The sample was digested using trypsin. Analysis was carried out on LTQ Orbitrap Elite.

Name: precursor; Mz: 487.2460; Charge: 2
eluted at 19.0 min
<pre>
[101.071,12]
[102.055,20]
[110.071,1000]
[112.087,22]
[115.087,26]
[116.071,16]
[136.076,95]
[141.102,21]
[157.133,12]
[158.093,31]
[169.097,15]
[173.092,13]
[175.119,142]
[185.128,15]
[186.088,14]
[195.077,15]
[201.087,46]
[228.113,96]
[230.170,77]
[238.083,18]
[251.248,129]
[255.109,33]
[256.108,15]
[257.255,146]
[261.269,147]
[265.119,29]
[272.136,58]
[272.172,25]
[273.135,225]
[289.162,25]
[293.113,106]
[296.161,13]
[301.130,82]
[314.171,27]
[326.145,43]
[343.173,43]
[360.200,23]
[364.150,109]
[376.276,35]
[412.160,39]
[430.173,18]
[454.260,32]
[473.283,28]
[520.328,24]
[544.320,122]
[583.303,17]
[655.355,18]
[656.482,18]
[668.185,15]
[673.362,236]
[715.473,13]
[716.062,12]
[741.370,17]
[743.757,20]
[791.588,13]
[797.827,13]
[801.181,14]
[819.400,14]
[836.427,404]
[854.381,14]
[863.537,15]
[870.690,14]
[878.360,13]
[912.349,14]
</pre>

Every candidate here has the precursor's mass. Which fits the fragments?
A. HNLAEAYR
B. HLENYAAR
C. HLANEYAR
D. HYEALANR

Which one? D, HYEALANR. The b and y ion matches total 2 for A, 2 for B, 2 for C and 10 for D.

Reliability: very high
Labelled peaks: 102.055 immonium E, 110.071 immonium H, 112.087 immonium R-NH3, 136.076 immonium Y, 157.133 int(AL-CO), 158.093 y1-NH3, 173.092 int(EA-CO), 175.119 y1, 185.128 int(AL), 186.088 int(AN), 201.087 int(EA), 265.119 int(YE-CO), 272.136 y2-NH3, 273.135 a2, 289.162 y2, 293.113 int(YE), 296.161 int(EAL-H2O), 301.130 b2, 314.171 int(EAL), 343.173 b6 2+, 360.200 y3, 364.150 int(YEA), 412.160 b3-H2O, 430.173 b3, 473.283 y4, 544.320 y5, 655.355 y6-H2O, 673.362 y6, 819.400 y7-NH3, 836.427 y7